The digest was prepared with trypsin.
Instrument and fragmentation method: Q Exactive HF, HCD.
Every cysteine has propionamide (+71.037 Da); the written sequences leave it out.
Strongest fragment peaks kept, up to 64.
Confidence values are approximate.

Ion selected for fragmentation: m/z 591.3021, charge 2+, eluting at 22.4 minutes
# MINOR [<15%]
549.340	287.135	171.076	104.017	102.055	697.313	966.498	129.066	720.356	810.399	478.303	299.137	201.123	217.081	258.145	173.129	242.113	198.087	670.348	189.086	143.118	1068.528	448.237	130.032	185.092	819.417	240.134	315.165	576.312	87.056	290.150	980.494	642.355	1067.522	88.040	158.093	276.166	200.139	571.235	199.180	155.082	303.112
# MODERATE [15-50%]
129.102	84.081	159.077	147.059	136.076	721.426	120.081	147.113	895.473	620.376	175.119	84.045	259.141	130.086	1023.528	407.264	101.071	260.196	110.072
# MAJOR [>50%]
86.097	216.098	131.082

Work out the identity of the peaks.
{"84.08": "imm K-NH3", "86.10": "imm L/I", "101.07": "internal AG-CO", "120.08": "imm F", "129.07": "internal AG", "129.10": "y1-H2O", "130.09": "y1-NH3", "131.08": "a2", "147.11": "y1", "159.08": "b2", "198.09": "b3-H2O", "216.10": "b3", "259.14": "a4", "260.20": "y2", "287.14": "b4", "290.15": "internal AAF", "303.11": "internal GAC", "315.17": "internal TAAA", "407.26": "y3", "448.24": "y8^2", "478.30": "y4", "549.34": "y5", "620.38": "y6", "721.43": "y7", "895.47": "y8", "1023.53": "y10"}

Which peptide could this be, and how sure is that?
1. SAGACTAAAFLK, probability 99%